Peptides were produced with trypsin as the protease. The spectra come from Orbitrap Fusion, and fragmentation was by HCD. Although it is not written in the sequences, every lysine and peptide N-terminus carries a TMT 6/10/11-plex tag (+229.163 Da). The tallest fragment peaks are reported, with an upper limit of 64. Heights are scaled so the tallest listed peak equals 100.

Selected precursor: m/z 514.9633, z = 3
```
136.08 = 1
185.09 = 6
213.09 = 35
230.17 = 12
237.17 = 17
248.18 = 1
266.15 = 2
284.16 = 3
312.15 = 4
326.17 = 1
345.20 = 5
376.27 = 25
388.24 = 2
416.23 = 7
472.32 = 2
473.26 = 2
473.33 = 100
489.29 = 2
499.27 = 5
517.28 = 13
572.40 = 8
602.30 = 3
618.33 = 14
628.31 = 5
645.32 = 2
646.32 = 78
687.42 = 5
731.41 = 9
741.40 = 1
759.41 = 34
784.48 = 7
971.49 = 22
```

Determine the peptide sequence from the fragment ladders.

Precursor neutral mass is 1541.868 Da (m/z 514.9633, charge state 3+).

y-ion series, C-terminus onward, starting at 19.018 (water plus a proton):
y1 376.27: +357.25 = K(+229.16)
y2 473.33: +97.06 = P
y3 572.40: +99.07 = V
y4 687.42: +115.02 = D
y5 784.48: +97.06 = P
Whole peptide (MH+) minus the last y ion: 758.40 = a gap, not read here

b series read N-terminus first; origin at a proton (1.007):
b1 345.20: +344.19 = D with the terminal +229.16
b2 416.23: +71.03 = A
b3 517.28: +101.05 = T
b4 646.32: +129.04 = E
b5 759.41: +113.09 = L/I
b7 971.49: +212.08 = a gap, perhaps D + P
Final b -> MH+ less water: 553.37 = a gap, not read here

Answer: the peptide is DATELPDVPK, with calculated mass 1541.871 Da. Telling L from I takes more than these masses.

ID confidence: 99%
What each peak is:
int. PD-CO	185.09
int. PD	213.09
whole tag	230.17
y_2²⁺	237.17
int. PDV	312.15
int. LPD	326.17
b_1	345.20
y_1	376.27
a_2	388.24
b_2	416.23
y_2	473.33
a_3	489.29
b_3-H2O	499.27
b_3	517.28
y_3	572.40
a_4	618.33
b_4-H2O	628.31
b_4	646.32
y_4	687.42
a_5	731.41
b_5-H2O	741.40
b_5	759.41
y_5	784.48
b_7	971.49